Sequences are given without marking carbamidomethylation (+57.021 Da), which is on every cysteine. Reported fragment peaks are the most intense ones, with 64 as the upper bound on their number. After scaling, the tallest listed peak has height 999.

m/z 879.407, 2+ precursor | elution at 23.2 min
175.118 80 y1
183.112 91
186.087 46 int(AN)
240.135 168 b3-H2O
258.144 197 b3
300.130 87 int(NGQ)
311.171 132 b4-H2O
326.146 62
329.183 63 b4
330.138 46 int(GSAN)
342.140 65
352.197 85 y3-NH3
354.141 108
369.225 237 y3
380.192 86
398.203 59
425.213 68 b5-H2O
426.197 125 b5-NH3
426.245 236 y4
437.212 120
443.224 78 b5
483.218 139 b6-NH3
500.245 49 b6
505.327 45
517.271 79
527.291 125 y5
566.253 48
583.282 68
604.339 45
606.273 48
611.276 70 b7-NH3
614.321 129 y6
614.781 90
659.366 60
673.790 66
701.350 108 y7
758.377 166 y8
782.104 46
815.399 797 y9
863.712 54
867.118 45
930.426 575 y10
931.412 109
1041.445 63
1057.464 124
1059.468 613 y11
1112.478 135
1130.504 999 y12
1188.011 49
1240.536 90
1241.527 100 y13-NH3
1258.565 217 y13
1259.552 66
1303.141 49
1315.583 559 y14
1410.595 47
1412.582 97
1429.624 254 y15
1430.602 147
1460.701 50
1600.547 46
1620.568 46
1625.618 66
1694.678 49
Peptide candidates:
- LGSANGQAEDGGSSTGPPR (prob. 99%)
PTMs: none | Formula: C69H112N24O30 | Calculated mass: 1756.7976 Da | Share of listed intensity explained: 72% | Cleavages seen: 15 of 18 | Protein: Rho guanine nucleotide exchange factor 18 (ARHGEF18, Q6ZSZ5) | Protein positions: 890-908 | Neutral mass: 1756.799 Da | Order taken from the database: L1-S3

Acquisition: The sample derives from Homo sapiens. Experimental condition: clinical group: histologically normal; time: adult; material: B cells; extract: basic reversed-phase peptide fractionation; method: basic reversed-phase fractionation, LTQ Orbitrap Elite; fraction: 12. Which fragmentation method? HCD.